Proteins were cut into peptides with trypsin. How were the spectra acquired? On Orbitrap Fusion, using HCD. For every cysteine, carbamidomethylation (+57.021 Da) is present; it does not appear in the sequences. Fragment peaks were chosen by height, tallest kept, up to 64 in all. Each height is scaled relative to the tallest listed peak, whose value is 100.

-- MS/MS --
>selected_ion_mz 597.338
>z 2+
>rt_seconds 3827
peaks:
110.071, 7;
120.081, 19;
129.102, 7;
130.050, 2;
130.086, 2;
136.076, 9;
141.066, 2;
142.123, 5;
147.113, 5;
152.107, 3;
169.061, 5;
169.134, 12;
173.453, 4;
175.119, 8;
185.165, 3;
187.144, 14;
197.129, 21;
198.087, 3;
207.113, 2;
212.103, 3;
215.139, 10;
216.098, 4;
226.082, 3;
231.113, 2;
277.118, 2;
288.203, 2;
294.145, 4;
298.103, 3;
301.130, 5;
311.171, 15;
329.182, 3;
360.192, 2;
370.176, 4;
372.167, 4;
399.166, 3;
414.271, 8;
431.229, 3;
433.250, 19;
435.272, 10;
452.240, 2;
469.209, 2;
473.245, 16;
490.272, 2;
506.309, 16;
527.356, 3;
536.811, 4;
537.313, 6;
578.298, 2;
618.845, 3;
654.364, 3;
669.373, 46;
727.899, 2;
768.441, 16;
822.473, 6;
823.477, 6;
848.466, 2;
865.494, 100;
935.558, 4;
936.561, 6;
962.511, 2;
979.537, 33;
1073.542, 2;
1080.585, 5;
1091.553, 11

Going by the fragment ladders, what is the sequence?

The precursor at m/z 597.338 with charge 2+ has a neutral mass of 1192.661 Da.

y-ion series, C-terminus onward, starting at 19.018 (water plus a proton):
y1 175.119: +156.101 = R
y2 288.203: +113.084 = L/I
y3 435.272: +147.069 = F
y4 506.309: +71.037 = A
y5 669.373: +163.064 = Y
y6 768.441: +99.068 = V
y7 865.494: +97.053 = P
y8 979.537: +114.043 = N
y9 1080.585: +101.048 = T
Gap from the last y ion to MH+: 113.08 = L/I

With a proton (1.007) as the starting point, the b ladder from the N-terminus reads:
b2 215.139: +214.132 = possibly L/I + T
b3 329.182: +114.043 = N

This spectrum was matched to LTNPVYAFIR, which has a computed mass of 1192.660 Da. The mass differences alone cannot distinguish L from I.

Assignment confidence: 99%
Identified fragments: 175.119 is y1, 288.203 is y2, 435.272 is y3, 506.309 is y4, 669.373 is y5, 768.441 is y6, 865.494 is y7, 433.250 is y7^2, 979.537 is y8, 490.272 is y8^2, 1080.585 is y9, 215.139 is b2, 329.182 is b3, 848.466 is y7-17, 962.511 is y8-17, 197.129 is b2-18, 311.171 is b3-18, 187.144 is a2, 198.087 is int TN-18, 212.103 is int NP, 216.098 is int TN, 360.192 is int PVY, 431.229 is int PVYA, 578.298 is int PVYAF, 120.081 is imm(F), 136.076 is imm(Y)